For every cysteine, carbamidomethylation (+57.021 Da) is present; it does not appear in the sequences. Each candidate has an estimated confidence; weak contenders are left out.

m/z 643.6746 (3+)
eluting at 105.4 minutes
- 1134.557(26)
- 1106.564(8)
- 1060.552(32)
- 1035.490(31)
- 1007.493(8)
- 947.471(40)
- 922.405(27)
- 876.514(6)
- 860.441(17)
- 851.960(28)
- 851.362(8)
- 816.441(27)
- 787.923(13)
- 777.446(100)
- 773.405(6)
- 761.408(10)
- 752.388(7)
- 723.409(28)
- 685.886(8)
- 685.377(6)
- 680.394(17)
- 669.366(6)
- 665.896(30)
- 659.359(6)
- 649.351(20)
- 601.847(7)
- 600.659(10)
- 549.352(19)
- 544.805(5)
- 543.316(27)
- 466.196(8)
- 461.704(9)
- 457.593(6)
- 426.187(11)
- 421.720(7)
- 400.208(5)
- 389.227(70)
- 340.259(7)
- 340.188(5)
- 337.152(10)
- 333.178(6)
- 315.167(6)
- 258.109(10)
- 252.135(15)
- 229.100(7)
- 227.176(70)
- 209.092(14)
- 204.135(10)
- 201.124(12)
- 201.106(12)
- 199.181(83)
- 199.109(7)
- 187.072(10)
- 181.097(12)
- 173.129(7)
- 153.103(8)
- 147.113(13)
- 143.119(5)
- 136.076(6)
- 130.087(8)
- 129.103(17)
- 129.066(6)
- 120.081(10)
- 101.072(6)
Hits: {"EPAGEN[+0.9840]GGRALVPMFVRK": "99%"}
Chemical formula: C84H137N25O25S
Monoisotopic mass: 1927.9938 Da
Precursor mass error: +4.2 ppm
Bond coverage: 11 of 17
Protein match: NADPH--cytochrome P450 reductase (POR, P16435)
Order not shown by the fragments: G7-L11, F15-R17
Ions assigned:
777.45: y6
389.23: y6++
1035.49: b11-H2O
665.90: y12++
723.41: y13++
851.96: y16++
922.41: b10-H2O
816.44: y15++
1134.56: b12-H2O
549.35: y4
129.10: y1-H2O
680.39: y5
209.09: b2-H2O
147.11: y1
787.92: y14++
201.11: int(PM-CO)
426.19: b9-H2O++
258.11: int(AGE)
120.08: imm. F
187.07: int(GE)
337.15: b4-H2O
600.66: y17+++
461.70: b10-H2O++
466.20: b5-H2O
851.36: b9-H2O
130.09: y1-NH3
199.11: a2
229.10: int(PM)
876.51: y7
129.07: int(AG)
101.07: int(AG-CO)

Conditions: The sample is from Homo sapiens. Cleavage enzyme: trypsin. Precursor fragmentation: HCD.